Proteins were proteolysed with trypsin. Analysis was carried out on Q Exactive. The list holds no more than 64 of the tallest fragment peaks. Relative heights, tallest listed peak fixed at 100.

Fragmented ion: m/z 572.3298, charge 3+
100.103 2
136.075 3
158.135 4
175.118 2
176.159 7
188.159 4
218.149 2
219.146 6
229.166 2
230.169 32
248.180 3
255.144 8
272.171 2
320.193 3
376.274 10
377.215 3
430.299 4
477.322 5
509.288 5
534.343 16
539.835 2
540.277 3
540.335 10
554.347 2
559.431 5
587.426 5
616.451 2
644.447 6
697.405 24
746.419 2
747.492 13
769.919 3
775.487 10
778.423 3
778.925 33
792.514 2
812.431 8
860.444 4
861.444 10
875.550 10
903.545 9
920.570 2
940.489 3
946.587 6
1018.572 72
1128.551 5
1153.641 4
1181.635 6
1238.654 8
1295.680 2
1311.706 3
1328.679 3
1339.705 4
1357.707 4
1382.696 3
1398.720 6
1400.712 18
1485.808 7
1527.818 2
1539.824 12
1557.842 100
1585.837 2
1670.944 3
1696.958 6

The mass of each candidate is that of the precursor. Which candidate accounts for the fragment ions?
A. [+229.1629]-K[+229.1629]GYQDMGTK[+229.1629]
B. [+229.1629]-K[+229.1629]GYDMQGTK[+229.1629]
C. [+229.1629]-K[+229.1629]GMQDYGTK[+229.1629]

C fits best.

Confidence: 0.99
Ions assigned:
* 376.274 = y1
* 477.322 = y2
* 534.343 = y3
* 697.405 = y4
* 812.431 = y5
* 940.489 = y6
* 1128.551 = y8
* 587.426 = b1
* 644.447 = b2
* 775.487 = b3
* 903.545 = b4
* 1018.572 = b5
* 1181.635 = b6
* 1238.654 = b7
* 1339.705 = b8
* 559.431 = a1
* 616.451 = a2
* 747.492 = a3
* 875.550 = a4
* 1153.641 = a6
* 1311.706 = a8
* 136.075 = imm(Y)
* 230.169 = whole tag